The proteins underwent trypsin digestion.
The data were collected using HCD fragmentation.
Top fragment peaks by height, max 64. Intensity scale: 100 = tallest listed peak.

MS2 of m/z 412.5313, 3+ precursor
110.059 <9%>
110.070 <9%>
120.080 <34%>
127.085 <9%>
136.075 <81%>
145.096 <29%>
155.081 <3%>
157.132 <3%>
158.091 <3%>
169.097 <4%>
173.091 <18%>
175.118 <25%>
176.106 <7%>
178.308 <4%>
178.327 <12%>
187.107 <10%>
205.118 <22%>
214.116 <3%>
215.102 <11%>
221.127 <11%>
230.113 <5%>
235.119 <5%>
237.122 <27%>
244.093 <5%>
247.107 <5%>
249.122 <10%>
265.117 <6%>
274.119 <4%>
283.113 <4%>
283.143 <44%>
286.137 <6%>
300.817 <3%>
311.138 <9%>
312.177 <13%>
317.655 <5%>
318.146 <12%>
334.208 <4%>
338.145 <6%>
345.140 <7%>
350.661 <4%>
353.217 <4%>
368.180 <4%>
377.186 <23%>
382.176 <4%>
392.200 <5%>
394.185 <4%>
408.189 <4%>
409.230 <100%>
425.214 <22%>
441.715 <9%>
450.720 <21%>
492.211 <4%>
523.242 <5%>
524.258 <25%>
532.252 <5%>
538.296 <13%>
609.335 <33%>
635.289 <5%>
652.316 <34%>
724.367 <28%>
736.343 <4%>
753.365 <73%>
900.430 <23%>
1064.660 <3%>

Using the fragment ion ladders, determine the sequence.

The precursor, m/z 412.5313 with charge state 3+, has neutral mass 1234.572 Da.

Reading from the C-terminal end, the y series starts at water plus a proton (19.018):
y1 175.118: +156.100 = R
y2 312.177: +137.059 = H
y3 409.230: +97.053 = P
y4 524.258: +115.028 = D
y5 652.316: +128.058 = Q
y6 753.365: +101.049 = T
y7 900.430: +147.065 = F
The last y ion falls 335.15 short of MH+, which corresponds to a stretch that the mass alone does not identify

Together the steps give <335.15>FTQDPHR, with each open stretch written as its mass.

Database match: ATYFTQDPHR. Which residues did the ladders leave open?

335.15: ATY, 335.148 by calculation
Whole peptide: calculated 1234.573 Da, measured 1234.572.

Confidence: 0.99
Peaks accounted for:
* 110.070 = immonium H
* 120.080 = immonium F
* 136.075 = immonium Y
* 145.096 = a2
* 155.081 = b2-H2O
* 158.091 = y1-NH3
* 173.091 = b2
* 175.118 = y1
* 205.118 = y3 2+
* 221.127 = internal FT-CO
* 230.113 = internal TQ
* 235.119 = internal PH
* 237.122 = internal TY-CO
* 244.093 = internal QD
* 247.107 = internal TY-H2O
* 249.122 = internal FT
* 265.117 = internal TY
* 283.143 = internal YF-CO
* 300.817 = y7 3+
* 311.138 = internal YF
* 312.177 = y2
* 317.655 = y5-H2O 2+
* 318.146 = b3-H2O
* 345.140 = internal TQD
* 368.180 = y6-H2O 2+
* 377.186 = y6 2+
* 392.200 = y3-NH3
* 409.230 = y3
* 441.715 = y7-H2O 2+
* 450.720 = y7 2+
* 492.211 = internal FTQD
* 523.242 = y8-H2O 2+
* 524.258 = y4
* 532.252 = y8 2+
* 635.289 = y5-NH3
* 652.316 = y5
* 736.343 = y6-NH3
* 753.365 = y6
* 900.430 = y7